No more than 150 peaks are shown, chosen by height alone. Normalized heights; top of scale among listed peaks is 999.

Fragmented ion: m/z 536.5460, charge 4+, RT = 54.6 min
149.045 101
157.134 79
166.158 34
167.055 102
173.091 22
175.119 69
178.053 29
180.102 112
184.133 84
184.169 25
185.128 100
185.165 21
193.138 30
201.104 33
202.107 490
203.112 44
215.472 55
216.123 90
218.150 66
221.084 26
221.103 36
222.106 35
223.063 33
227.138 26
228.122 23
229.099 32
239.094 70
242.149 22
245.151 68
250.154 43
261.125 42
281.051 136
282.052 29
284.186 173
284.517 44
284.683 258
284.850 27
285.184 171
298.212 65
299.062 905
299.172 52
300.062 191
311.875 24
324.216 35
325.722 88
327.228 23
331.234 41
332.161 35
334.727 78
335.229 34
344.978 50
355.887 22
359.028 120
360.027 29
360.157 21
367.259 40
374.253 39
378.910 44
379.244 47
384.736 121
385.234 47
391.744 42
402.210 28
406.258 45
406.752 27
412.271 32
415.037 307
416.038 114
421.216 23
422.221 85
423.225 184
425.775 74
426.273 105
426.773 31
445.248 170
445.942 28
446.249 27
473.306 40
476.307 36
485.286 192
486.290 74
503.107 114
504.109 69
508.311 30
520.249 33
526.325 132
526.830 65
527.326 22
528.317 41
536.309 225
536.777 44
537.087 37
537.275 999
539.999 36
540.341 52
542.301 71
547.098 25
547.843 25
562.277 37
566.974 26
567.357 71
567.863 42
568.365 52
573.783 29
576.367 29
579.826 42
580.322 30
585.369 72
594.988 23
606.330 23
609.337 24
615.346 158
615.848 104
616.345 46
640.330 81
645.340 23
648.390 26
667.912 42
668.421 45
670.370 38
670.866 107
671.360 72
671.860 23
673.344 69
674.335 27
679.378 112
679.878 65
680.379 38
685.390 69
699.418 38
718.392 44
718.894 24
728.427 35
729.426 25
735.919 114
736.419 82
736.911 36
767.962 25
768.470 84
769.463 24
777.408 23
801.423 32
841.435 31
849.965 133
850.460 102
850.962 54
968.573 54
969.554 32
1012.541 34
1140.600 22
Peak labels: [(218.150, "y2"), (331.234, "y3"), (579.826, "y10++"), (615.346, "y11++"), (679.378, "y12++"), (735.919, "y13++"), (849.965, "y15++"), (566.974, "y15+++"), (185.128, "b2"), (298.212, "b3"), (445.248, "b4"), (542.301, "b5"), (673.344, "b6"), (670.370, "y12-H2O++"), (670.866, "y12-NH3++"), (157.134, "a2"), (446.249, "b4 isotope"), (615.848, "y11++ isotope"), (616.345, "y11++ 2nd isotope"), (679.878, "y12++ isotope"), (680.379, "y12++ 2nd isotope"), (736.419, "y13++ isotope"), (850.460, "y15++ isotope"), (850.962, "y15++ 2nd isotope")]
Proposed sequence: IALM[Oxidation]PMLQAEEDRKAVLAK [firm]
Calculated monoisotopic mass: 2142.1541 Da | Precursor mass error: +0.4 ppm | Share of listed intensity explained: 17% | Bond coverage: 10 of 18 | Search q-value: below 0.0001 | Taxon: Ectocarpus siliculosus

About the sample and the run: Species: Ectocarpus siliculosus. Peptides were produced with trypsin as the protease. The spectra come from Q Exactive HF-X, and fragmentation was by HCD.